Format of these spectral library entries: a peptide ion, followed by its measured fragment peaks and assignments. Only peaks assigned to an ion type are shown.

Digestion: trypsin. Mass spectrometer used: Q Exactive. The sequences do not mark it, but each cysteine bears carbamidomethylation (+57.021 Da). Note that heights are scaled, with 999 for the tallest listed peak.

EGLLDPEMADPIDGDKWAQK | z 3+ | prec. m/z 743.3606
101.072: 77 [immonium Q]
102.056: 189 [a1]
129.103: 418 [y1-H2O]
130.087: 83 [y1-NH3]
147.113: 177 [y1]
159.077: 84 [a2]
159.091: 39 [immonium W]
169.061: 181 [b2-H2O]
187.072: 604 [b2]
257.161: 90 [y2-H2O]
258.145: 192 [y2-NH3]
272.161: 91 [a3]
275.171: 99 [y2]
282.145: 113 [b3-H2O]
284.125: 21 [internal-ADP]
300.156: 339 [b3]
318.113: 60 [internal-MAD]
324.119: 83 [internal-DPE-H2O]
326.171: 83 [internal-LDP]
342.131: 397 [internal-DPE]
342.201: 19 [internal-LLD]
346.210: 113 [y3]
358.144: 173 [internal-PEM]
395.231: 19 [b4-H2O]
399.226: 21 [internal-GLLD]
429.182: 68 [internal-PEMA]
473.171: 73 [internal-DPEM]
498.217: 140 [internal-PIDGD]
532.288: 116 [y4]
544.210: 504 [internal-PEMAD]
626.315: 125 [internal-PIDGDK]
660.386: 157 [y5]
737.855: 66 [y13^2+]
802.371: 21 [y14^2+]
832.435: 233 [y7]
850.910: 50 [y15^2+]
947.461: 318 [y8]
1157.600: 999 [y10]
1343.654: 31 [y12]
1474.686: 40 [y13]
Assignment confidence: 99%

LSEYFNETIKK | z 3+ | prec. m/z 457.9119
120.081: 937 [immonium F]
129.103: 584 [y1-H2O]
130.087: 114 [y1-NH3]
136.076: 999 [immonium Y]
147.113: 160 [y1]
173.129: 166 [a2]
183.114: 58 [b2-H2O]
187.144: 151 [internal-TI-CO]
189.088: 319 [internal-SE-CO]
197.129: 88 [internal-TI-H2O]
199.072: 39 [internal-SE-H2O]
201.124: 115 [b2]
215.139: 48 [internal-TI]
217.082: 257 [internal-SE]
242.186: 46 [internal-IK]
244.094: 91 [internal-NE]
257.197: 44 [y2-H2O]
262.120: 61 [internal-FN]
265.119: 154 [internal-EY-CO]
275.208: 251 [y2]
283.144: 134 [internal-YF-CO]
293.113: 19 [internal-EY]
311.140: 19 [internal-YF]
312.156: 52 [b3-H2O]
327.131: 97 [internal-NET-H2O]
345.142: 53 [internal-NET]
362.136: 12 [internal-SEY-H2O]
380.145: 48 [internal-SEY]
388.292: 28 [y3]
391.162: 52 [internal-FNE]
425.184: 20 [internal-YFN]
431.738: 14 [y7-NH3^2+]
489.342: 92 [y4]
492.210: 28 [internal-FNET]
577.301: 13 [y9-H2O^2+]
600.372: 17 [y5-H2O]
618.378: 65 [y5]
715.399: 52 [y6-NH3]
732.428: 191 [y6]
862.465: 19 [y7-NH3]
879.496: 204 [y7]
1025.529: 17 [y8-NH3]
1042.555: 103 [y8]
Assignment confidence: 99%

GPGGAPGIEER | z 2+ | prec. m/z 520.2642
127.087: 320 [a2]
155.082: 252 [b2]
158.093: 39 [y1-NH3]
175.119: 166 [y1]
184.108: 19 [a3]
194.093: 25 [b3-H2O]
212.103: 191 [b3]
241.130: 29 [a4]
268.167: 39 [internal-PGI]
269.125: 80 [b4]
283.140: 56 [internal-PGGA]
287.135: 10 [y2-NH3]
304.162: 172 [y2]
312.168: 134 [a5]
322.151: 43 [b5-H2O]
340.164: 81 [b5]
397.211: 50 [internal-PGIE]
433.206: 21 [y3]
526.251: 23 [internal-PGIEE]
546.290: 15 [y4]
603.312: 109 [y5]
683.335: 68 [y6-NH3]
700.365: 999 [y6]
771.403: 81 [y7]
828.429: 124 [y8]
885.444: 436 [y9]
Assignment confidence: 99%

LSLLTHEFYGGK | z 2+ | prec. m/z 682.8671
110.072: 48 [immonium H]
120.081: 22 [immonium F]
129.103: 72 [y1-H2O]
130.087: 26 [y1-NH3]
136.076: 999 [immonium Y]
147.113: 26 [y1]
173.129: 48 [a2]
183.113: 12 [b2-H2O]
201.124: 50 [b2]
204.135: 16 [y2]
261.156: 49 [y3]
296.198: 47 [b3-H2O]
314.209: 12 [b3]
368.157: 23 [internal-THE]
424.221: 38 [y4]
515.228: 12 [internal-THEF]
571.289: 48 [y5]
700.329: 25 [y6]
837.390: 55 [y7]
938.443: 30 [y8]
1051.511: 16 [y9]
Assignment confidence: 99%

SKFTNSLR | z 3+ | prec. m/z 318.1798
120.081: 999 [immonium F]
158.093: 187 [y1-NH3]
173.129: 179 [internal-SL-CO]
175.120: 788 [y1]
183.113: 66 [internal-SL-H2O]
199.109: 22 [b2-NH3]
201.124: 39 [internal-SL]
216.135: 138 [b2]
271.178: 41 [y2-NH3]
276.171: 22 [internal-KF]
288.204: 301 [y2]
345.193: 68 [b3-H2O]
357.225: 29 [y3-H2O]
363.205: 66 [b3]
375.236: 390 [y3]
446.242: 45 [b4-H2O]
464.251: 33 [b4]
471.267: 23 [y4-H2O]
472.253: 218 [y4-NH3]
489.284: 45 [y4]
573.302: 87 [y5-NH3]
590.326: 30 [y5]
720.369: 58 [y6-NH3]
737.397: 11 [y6]
Assignment confidence: 99%